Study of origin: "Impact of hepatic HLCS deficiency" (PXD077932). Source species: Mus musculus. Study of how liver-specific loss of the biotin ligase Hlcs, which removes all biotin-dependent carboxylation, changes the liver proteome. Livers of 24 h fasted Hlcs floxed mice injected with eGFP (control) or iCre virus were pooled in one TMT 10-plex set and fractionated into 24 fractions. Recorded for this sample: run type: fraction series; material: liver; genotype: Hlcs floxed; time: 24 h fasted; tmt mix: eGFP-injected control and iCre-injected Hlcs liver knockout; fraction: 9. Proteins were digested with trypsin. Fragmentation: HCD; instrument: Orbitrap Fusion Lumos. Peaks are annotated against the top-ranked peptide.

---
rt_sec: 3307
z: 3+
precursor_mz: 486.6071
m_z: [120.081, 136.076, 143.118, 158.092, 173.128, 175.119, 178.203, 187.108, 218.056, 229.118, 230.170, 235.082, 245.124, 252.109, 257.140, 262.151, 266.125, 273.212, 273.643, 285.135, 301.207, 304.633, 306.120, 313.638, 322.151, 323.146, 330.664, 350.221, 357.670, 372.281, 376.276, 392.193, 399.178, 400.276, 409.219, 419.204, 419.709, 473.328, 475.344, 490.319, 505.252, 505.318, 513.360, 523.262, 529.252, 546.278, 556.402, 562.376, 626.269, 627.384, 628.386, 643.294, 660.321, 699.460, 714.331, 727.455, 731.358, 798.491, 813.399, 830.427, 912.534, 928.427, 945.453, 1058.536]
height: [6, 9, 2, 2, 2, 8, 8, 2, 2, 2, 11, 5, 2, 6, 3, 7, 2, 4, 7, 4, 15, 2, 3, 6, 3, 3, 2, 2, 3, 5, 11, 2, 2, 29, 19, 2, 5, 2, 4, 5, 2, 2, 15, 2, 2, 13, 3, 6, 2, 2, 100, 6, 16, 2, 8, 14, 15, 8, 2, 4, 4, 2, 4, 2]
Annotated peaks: 628.386 -> b(4), 400.276 -> b(2), 409.219 -> y(3), 660.321 -> y(5), 301.207 -> b(1), 513.360 -> b(3), 731.358 -> y(6), 727.455 -> b(5), 546.278 -> y(4), 230.170 -> cleaved tag, 175.119 -> y(1), 714.331 -> y(6)-NH3, 798.491 -> b(6), 273.643 -> y(4)++, 262.151 -> y(2), 643.294 -> y(5)-NH3, 120.081 -> imm(F), 252.109 -> internal NH, 372.281 -> a(2), 273.212 -> a(1), 285.135 -> internal HF, 912.534 -> b(7), 945.453 -> y(8), 830.427 -> y(7), 357.670 -> y(6)-NH3++, 323.146 -> internal ANH, 257.140 -> internal HF-CO, 322.151 -> y(5)-NH3++, 529.252 -> y(4)-NH3, 928.427 -> y(8)-NH3, 392.193 -> y(3)-NH3, 245.124 -> y(2)-NH3, 699.460 -> a(5), 399.178 -> internal NHF, 813.399 -> y(7)-NH3, 158.092 -> y(1)-NH3, 1058.536 -> y(9), 229.118 -> internal LD, 330.664 -> y(5)++
Candidate: (tmt)-AVLDVANHFSR - 0.99
Formula: C62[13C]4H105N18[15N]O18
Theoretical neutral mass: 1456.7990 Da
Bond coverage: 10 of 10
Protein match: Peroxisomal membrane protein PEX13 (Pex13, Q9D0K1)
Organism: Mus musculus
Observed mass: 1456.799 Da
Stretches of unproven order: none